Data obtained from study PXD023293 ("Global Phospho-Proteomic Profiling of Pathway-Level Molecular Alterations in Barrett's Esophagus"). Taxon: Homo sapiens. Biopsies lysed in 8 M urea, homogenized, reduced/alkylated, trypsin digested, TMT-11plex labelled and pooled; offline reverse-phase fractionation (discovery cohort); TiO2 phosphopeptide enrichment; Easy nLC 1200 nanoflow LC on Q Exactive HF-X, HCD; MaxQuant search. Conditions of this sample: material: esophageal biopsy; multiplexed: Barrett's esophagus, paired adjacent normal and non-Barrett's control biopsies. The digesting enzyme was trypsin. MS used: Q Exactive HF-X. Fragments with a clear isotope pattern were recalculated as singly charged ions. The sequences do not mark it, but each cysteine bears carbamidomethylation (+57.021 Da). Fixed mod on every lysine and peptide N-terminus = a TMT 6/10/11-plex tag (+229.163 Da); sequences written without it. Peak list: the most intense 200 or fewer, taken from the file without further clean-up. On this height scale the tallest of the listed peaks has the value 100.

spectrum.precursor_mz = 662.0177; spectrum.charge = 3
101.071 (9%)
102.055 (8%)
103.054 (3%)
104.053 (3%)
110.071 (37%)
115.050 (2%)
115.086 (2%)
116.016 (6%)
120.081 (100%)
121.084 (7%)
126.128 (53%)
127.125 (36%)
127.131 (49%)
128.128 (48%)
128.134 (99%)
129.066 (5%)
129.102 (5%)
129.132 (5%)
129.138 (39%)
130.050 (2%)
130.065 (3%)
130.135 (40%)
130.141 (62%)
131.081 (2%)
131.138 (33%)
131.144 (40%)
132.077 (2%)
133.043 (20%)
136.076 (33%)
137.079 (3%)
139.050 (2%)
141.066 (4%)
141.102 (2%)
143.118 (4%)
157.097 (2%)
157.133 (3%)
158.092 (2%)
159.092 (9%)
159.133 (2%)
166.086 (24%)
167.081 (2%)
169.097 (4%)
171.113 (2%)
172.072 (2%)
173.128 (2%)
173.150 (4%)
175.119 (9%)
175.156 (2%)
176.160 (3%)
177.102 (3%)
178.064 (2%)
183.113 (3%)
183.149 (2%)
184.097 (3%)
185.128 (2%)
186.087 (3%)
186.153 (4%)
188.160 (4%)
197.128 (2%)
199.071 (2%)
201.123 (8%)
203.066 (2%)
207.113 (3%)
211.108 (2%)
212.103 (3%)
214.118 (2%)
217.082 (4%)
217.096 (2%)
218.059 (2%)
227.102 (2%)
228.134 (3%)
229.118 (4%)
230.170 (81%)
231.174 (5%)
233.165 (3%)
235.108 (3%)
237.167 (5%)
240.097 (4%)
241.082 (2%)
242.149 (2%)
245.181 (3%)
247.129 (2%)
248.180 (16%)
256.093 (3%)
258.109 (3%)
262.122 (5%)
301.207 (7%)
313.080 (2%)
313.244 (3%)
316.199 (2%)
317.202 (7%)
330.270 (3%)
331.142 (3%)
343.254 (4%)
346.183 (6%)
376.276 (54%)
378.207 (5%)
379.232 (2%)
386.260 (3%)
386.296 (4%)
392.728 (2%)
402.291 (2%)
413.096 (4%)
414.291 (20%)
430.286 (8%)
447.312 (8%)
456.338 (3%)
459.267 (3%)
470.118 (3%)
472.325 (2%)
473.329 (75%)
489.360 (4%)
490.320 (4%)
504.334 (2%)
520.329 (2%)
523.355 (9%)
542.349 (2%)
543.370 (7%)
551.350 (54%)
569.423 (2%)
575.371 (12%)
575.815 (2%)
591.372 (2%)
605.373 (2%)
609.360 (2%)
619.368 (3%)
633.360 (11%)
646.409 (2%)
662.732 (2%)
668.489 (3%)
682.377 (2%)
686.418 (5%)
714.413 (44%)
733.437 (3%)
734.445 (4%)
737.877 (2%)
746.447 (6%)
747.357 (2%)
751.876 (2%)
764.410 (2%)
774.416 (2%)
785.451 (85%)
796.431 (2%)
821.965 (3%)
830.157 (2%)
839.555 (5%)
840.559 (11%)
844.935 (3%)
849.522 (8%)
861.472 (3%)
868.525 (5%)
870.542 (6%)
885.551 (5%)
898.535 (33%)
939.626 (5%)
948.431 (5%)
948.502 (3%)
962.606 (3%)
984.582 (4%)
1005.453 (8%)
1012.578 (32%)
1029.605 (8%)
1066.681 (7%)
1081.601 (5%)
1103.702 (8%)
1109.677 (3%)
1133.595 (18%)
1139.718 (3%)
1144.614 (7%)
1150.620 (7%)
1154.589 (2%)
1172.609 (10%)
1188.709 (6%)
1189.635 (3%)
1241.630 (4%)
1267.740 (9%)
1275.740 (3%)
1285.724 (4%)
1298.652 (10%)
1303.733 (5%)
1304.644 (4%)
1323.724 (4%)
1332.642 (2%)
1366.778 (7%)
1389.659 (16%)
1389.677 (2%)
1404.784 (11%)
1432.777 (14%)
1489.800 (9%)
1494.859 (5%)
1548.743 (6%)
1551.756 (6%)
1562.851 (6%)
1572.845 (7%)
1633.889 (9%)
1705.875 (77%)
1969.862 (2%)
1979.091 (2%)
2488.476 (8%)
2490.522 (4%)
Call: SIIWRPSFSEGTDLF (0.99)
PTMs: only the fixed ones
Elemental formula: C90[13C]4H139N20[15N]O26
Calculated monoisotopic mass: 1983.0305 Da
Precursor error: +0.4 ppm
Explained intensity: 45%
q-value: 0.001
Species: Homo sapiens
Precursor neutral mass: 1983.031 Da
Residues the ladder does not order: W4-R5, P6-S9, T12-D13
Peak assignments: 120.081 = Imm-F, 128.134 = reporter ion, 230.170 = cleaved tag, 1705.875 = b13, 130.141 = reporter ion, 126.128 = reporter ion, 127.131 = reporter ion, 128.128 = reporter ion, 130.135 = reporter ion, 131.144 = reporter ion, 129.138 = reporter ion, 127.125 = reporter ion, 131.138 = reporter ion, 166.086 = y1, 1432.777 = b10, 1404.784 = a10, 1489.800 = b11, 159.092 = Imm-W, 430.286 = b2, 102.055 = Imm-E, 543.370 = b3, 317.202 = b1, 121.084 = Imm-F iso1, 1572.845 = b12-H2O, 129.132 = reporter ion, 885.551 = b5, 868.525 = b5-NH3, 231.174 = cleaved tag iso1, 1303.733 = b9, 1285.724 = b9-H2O, 1275.740 = a9, 844.935 = b13-NH3^2, 402.291 = a2